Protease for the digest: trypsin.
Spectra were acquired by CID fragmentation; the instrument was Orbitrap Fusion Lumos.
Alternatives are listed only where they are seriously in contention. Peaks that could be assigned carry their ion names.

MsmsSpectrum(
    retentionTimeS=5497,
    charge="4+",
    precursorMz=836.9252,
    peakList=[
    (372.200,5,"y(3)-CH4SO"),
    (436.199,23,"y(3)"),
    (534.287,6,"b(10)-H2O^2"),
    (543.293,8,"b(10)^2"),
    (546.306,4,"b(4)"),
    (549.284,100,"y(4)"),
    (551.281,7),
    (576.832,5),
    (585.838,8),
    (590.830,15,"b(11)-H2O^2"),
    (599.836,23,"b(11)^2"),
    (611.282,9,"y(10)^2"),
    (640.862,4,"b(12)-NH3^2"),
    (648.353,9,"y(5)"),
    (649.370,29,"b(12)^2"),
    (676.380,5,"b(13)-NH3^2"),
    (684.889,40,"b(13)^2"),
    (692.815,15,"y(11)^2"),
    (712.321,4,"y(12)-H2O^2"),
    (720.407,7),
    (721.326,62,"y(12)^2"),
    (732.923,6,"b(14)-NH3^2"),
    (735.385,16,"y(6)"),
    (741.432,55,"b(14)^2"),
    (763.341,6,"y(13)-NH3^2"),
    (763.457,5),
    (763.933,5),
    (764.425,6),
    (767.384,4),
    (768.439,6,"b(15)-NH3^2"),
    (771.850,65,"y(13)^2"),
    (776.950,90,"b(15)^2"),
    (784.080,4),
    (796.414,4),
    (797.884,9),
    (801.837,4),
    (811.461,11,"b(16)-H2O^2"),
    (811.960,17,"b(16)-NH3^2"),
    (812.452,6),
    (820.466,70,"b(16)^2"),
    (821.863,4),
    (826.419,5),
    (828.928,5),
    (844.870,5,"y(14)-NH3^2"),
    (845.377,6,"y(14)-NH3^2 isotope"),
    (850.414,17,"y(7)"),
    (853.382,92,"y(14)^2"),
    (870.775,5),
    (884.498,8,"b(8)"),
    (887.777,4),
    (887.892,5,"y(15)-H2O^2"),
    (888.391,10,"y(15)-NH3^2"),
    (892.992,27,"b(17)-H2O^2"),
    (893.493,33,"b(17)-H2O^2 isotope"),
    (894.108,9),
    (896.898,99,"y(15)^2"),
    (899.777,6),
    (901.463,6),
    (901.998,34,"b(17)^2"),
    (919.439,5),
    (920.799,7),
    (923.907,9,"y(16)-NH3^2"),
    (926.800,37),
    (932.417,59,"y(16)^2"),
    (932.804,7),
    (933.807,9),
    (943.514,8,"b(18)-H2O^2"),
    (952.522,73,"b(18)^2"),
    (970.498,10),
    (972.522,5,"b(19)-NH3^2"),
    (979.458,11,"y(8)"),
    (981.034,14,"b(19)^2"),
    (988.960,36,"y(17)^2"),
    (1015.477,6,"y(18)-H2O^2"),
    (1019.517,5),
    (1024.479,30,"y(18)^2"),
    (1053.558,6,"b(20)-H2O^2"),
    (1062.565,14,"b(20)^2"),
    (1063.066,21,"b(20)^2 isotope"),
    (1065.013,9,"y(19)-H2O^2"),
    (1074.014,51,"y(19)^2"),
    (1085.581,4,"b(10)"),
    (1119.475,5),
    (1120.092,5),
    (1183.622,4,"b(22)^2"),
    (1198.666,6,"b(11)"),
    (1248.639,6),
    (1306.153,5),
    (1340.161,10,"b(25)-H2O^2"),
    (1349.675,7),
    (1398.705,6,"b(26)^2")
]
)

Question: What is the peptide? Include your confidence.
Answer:
- FRELPAGINSIVAIASYTGYNQEDSVIM(ox)NR - 99%